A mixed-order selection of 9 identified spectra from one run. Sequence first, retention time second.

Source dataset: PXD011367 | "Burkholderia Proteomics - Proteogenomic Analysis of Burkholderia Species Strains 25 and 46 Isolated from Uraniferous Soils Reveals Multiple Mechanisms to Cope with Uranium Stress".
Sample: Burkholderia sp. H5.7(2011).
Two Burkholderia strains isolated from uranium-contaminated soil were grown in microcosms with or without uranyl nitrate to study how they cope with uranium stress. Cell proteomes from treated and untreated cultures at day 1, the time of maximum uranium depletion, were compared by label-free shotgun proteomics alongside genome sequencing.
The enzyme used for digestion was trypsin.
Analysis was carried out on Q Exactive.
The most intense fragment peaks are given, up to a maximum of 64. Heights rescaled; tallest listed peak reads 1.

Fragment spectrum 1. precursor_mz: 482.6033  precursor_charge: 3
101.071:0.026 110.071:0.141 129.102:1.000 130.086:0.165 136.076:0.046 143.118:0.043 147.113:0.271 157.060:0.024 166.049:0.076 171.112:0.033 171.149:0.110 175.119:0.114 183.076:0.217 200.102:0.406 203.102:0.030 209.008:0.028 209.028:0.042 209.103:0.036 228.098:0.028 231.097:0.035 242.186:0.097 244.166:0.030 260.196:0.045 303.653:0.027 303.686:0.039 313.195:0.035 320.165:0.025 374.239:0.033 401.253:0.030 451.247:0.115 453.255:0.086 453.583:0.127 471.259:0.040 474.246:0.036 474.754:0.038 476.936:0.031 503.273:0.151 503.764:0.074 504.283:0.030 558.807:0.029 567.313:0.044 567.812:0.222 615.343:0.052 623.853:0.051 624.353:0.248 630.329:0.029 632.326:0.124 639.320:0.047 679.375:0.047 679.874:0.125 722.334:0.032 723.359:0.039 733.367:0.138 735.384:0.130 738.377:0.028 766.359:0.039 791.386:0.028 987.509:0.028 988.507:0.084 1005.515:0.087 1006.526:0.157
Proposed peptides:
* AQLKGSKTEENLK | 99%
Peak identities:
101.071 Imm-Q
129.102 y1-H2O
130.086 y1-NH3
147.113 y1
183.076 b2-NH3
200.102 b2
242.186 y2-H2O
260.196 y2
374.239 y3
401.253 internal-KGSK
474.754 y8^2+
476.936 prec-NH3^3+
503.273 y4
558.807 y10-NH3^2+
567.313 y10^2+
615.343 y11-NH3^2+
623.853 y11^2+
632.326 y5
679.375 y12-NH3^2+
733.367 y6
987.509 y9-H2O
988.507 y9-NH3
1005.515 y9
tR = 20.2 min

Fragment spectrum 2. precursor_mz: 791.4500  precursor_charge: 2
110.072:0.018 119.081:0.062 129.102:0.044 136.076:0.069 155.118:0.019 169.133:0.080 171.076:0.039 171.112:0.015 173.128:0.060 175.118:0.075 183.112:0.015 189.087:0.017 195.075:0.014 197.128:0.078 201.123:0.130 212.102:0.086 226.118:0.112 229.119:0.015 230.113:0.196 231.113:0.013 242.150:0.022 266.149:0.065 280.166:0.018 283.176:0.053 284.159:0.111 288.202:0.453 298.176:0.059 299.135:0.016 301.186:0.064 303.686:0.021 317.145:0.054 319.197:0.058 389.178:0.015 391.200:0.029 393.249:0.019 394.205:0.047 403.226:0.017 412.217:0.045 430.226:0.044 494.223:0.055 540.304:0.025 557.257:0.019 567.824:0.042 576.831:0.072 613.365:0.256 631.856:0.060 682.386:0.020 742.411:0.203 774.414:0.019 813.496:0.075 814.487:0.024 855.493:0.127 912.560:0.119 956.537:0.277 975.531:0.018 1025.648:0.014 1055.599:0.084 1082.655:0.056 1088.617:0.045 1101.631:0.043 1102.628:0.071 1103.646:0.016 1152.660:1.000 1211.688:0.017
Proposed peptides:
* LSTQPVTIEPLDIR | 99%
Peak identities:
169.133 internal-PV-CO
171.076 internal-ST-H2O
173.128 a2
175.118 y1
183.112 b2-H2O
189.087 internal-ST
197.128 internal-PV
201.123 b2
212.102 internal-TQ-H2O
226.118 internal-QP
229.119 internal-LD
230.113 internal-TQ
280.166 internal-PVT-H2O
284.159 b3-H2O
288.202 y2
298.176 internal-PVT
299.135 internal-STQ-H2O
317.145 internal-STQ
403.226 y3
412.217 b4-H2O
430.226 b4
540.304 internal-PVTIE
567.824 y10-H2O^2+
576.831 y10^2+
613.365 y5
631.856 y11-H2O^2+
682.386 y12-H2O^2+
742.411 y6
855.493 y7
956.537 y8
1055.599 y9
1152.660 y10
tR = 43.7 min

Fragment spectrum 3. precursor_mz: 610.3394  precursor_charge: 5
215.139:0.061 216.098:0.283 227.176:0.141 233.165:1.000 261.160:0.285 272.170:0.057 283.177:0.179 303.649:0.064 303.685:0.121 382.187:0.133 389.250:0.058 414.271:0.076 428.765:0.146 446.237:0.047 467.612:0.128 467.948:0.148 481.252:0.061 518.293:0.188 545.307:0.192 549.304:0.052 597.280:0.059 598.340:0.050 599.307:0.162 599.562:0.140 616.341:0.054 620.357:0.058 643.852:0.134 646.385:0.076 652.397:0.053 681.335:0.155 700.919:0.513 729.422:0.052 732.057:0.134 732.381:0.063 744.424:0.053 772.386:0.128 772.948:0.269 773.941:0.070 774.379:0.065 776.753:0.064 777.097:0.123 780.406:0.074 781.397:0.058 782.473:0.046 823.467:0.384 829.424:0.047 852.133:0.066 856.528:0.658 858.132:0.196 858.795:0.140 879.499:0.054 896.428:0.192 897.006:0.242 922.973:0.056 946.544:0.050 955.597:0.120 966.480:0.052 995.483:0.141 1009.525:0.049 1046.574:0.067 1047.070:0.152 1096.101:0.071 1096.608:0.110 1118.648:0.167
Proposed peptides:
* FLSQPFHVAEVFTGSPGKYVPLKETIR | 90%
Peak identities:
215.139 internal-TI
216.098 internal-SQ
233.165 a2
261.160 b2
283.177 internal-PGK
382.187 internal-PFH
389.250 y3
428.765 y7^2+
446.237 internal-PGKY
467.612 y12^3+
467.948 y12^3+ isotope
481.252 internal-PFHV
518.293 y4
545.307 internal-PGKYV
549.304 y15^3+
598.340 y16^3+
646.385 y5
652.397 y11^2+
681.335 internal-PFHVAE
700.919 y12^2+
744.424 y13^2+
772.386 b14-NH3^2+
772.948 y14^2+
776.753 y21^3+
823.467 y15^2+
856.528 y7
858.132 y23^3+
897.006 y16^2+
946.544 y17^2+
955.597 y8
1009.525 b9-H2O
1046.574 y19^2+
1047.070 y19^2+ isotope
1096.101 y20^2+
1096.608 y20^2+ isotope
1118.648 y9
tR = 50.9 min

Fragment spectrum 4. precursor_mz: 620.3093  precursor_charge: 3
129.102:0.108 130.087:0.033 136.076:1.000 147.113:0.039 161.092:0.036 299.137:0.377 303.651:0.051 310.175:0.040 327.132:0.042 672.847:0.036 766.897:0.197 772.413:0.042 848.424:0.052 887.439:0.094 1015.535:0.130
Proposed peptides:
* YYSTSEIKDLTTFYK | 99%
Peak identities:
129.102 y1-H2O
130.087 y1-NH3
136.076 Imm-Y
147.113 y1
299.137 a2
310.175 y2
327.132 b2
672.847 y11^2+
766.897 y13^2+
772.413 y6
848.424 y14^2+
887.439 y7
1015.535 y8
tR = 67.0 min

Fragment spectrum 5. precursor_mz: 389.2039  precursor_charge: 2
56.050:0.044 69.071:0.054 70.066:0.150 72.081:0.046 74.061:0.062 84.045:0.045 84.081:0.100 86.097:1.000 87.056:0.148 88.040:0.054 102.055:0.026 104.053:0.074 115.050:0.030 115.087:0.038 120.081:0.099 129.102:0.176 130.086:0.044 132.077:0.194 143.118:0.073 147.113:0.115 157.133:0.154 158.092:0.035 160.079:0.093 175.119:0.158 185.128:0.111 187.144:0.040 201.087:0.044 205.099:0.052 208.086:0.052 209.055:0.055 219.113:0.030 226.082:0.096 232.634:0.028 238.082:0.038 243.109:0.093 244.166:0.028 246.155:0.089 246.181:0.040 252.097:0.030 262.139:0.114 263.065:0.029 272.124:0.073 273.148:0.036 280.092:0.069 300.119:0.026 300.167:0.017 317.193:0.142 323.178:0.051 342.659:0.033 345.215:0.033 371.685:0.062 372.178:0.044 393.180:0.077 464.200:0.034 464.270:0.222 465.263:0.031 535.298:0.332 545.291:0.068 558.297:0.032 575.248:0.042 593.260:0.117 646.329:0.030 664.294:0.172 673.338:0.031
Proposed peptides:
* NQAFAAR | 99%
Peak identities:
84.045 Imm-Q-NH3
87.056 a1
120.081 Imm-F
158.092 y1-NH3
175.119 y1
226.082 b2-NH3
232.634 y4^2+
243.109 b2
246.155 y2
300.167 y3-NH3
317.193 y3
535.298 y5
646.329 y6-NH3
tR = 20.5 min

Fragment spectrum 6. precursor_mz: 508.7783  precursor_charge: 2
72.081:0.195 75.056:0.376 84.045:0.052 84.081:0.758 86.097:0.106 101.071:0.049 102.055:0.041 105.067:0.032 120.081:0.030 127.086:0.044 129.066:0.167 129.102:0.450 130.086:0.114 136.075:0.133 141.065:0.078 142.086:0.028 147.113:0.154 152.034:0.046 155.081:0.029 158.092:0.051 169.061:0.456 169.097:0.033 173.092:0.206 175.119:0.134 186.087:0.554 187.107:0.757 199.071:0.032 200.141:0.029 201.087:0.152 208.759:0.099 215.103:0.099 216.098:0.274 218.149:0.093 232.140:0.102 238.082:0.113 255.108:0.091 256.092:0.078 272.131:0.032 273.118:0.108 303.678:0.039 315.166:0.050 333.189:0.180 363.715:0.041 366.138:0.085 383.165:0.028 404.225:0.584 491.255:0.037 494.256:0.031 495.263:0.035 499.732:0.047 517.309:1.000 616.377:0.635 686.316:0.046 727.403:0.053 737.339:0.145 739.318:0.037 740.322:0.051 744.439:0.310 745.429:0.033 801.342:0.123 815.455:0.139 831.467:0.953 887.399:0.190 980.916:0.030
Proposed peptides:
* GQSQVLATGR | 99%
Peak identities:
72.081 Imm-V
84.045 Imm-Q-NH3
86.097 Imm-L/I
101.071 Imm-Q
155.081 internal-AT-H2O
158.092 a2
169.061 b2-NH3
173.092 internal-AT
175.119 y1
186.087 b2
216.098 internal-QS
232.140 y2
255.108 b3-H2O
256.092 b3-NH3
273.118 b3
315.166 internal-SQV
333.189 y3
363.715 y7-H2O^2+
383.165 b4-H2O
404.225 y4
517.309 y5
616.377 y6
727.403 y7-NH3
744.439 y7
831.467 y8
tR = 22.7 min

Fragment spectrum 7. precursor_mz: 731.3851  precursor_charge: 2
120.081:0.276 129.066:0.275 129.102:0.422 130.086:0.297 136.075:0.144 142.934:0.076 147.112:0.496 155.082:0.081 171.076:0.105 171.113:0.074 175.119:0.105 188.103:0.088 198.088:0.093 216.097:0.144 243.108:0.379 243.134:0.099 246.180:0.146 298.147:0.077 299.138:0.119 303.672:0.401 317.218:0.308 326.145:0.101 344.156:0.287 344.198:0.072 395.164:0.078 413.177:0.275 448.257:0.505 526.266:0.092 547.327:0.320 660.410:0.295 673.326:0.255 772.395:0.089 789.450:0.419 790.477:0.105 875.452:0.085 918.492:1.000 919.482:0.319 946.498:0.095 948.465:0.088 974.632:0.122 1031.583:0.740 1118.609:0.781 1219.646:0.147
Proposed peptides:
* AGNTSLEEIVMAVK | 99%
Peak identities:
129.066 b2
129.102 y1-H2O
130.086 y1-NH3
147.112 y1
171.113 internal-AV
188.103 internal-NT-CO
198.088 internal-NT-H2O
216.097 internal-NT
243.108 b3
243.134 internal-LE
246.180 y2
317.218 y3
326.145 b4-H2O
344.156 b4
344.198 internal-IVM
413.177 b5-H2O
448.257 y4
526.266 b6-H2O
547.327 y5
660.410 y6
789.450 y7
918.492 y8
1031.583 y9
1118.609 y10
1219.646 y11
tR = 47.1 min

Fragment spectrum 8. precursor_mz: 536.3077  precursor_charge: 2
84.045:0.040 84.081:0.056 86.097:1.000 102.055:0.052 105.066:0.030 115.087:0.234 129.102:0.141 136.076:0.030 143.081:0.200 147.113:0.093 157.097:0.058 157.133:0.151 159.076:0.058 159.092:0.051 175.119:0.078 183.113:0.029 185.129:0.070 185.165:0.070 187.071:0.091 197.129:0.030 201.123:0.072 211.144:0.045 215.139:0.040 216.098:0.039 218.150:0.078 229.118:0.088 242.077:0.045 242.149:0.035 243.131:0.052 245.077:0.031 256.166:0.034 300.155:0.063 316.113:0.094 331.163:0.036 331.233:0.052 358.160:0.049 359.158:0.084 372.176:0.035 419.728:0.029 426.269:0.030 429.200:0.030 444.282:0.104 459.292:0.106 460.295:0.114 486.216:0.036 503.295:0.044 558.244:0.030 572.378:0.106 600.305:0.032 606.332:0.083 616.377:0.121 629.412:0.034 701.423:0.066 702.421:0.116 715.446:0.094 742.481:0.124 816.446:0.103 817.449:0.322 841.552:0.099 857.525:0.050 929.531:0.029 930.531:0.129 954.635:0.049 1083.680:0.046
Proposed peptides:
* AALDEIGALAK | 99%
Peak identities:
84.045 Imm-E-H2O
84.081 Imm-K-NH3
86.097 Imm-L/I
102.055 Imm-E
115.087 a2
129.102 y1-H2O
143.081 b2
147.113 y1
201.123 y2-NH3
218.150 y2
242.149 internal-IGA
256.166 b3
300.155 internal-ALD
331.233 y3
358.160 internal-LDE
429.200 internal-ALDE
459.292 y5
572.378 y6
701.423 y7
816.446 y8
929.531 y9
tR = 39.3 min

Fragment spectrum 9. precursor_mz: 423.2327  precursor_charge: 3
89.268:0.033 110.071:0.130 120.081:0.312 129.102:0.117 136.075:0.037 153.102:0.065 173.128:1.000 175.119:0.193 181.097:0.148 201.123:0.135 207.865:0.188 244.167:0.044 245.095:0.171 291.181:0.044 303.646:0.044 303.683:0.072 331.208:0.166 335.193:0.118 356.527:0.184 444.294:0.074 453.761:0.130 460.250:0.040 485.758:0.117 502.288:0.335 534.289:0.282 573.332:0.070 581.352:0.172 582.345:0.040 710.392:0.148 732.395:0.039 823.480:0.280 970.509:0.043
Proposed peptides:
* SLPM(ox)LEHLGVR | 99%
Peak identities:
110.071 Imm-H
173.128 a2
175.119 y1
201.123 b2
245.095 internal-PM(ox)
291.181 y5^2+
331.208 y3
356.527 y9^3+
444.294 y4
453.761 y8-CH4SO^2+
485.758 y8^2+
502.288 y9-CH4SO^2+
534.289 y9^2+
581.352 y5
710.392 y6
823.480 y7
970.509 y8
tR = 38.2 min